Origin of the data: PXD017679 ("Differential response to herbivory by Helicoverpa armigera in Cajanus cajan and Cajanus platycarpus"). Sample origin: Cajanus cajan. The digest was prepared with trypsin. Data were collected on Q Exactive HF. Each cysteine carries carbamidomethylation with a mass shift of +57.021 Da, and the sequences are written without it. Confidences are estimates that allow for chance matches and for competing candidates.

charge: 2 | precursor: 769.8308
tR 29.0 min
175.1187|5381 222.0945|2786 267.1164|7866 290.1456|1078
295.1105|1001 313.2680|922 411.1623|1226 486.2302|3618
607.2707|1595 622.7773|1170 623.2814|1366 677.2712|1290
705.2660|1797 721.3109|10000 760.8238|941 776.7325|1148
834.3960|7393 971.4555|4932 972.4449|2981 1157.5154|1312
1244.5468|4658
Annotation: 175.1187 -> y1, 267.1164 -> a2, 290.1456 -> y2, 295.1105 -> b2, 411.1623 -> internal SGEH, 486.2302 -> y8 2+, 607.2707 -> y5, 622.7773 -> y11 2+, 623.2814 -> y11 2+ isotope, 677.2712 -> a6, 705.2660 -> b6, 721.3109 -> y6, 760.8238 -> p-H2O 2+, 834.3960 -> y7, 971.4555 -> y8, 1157.5154 -> y10, 1244.5468 -> y11
Hits:
1. MYSGEHINSTEDR (99%)
Mods: none
Chemical formula: C62H95N19O25S
Precursor error: +0.2 ppm
Bonds covered: 8 of 12
Protein: Glucose-6-phosphate isomerase (KK1_019183, A0A151TC03)
Location: 78-90
Species: Cajanus cajan
Precursor neutral mass: 1537.647 Da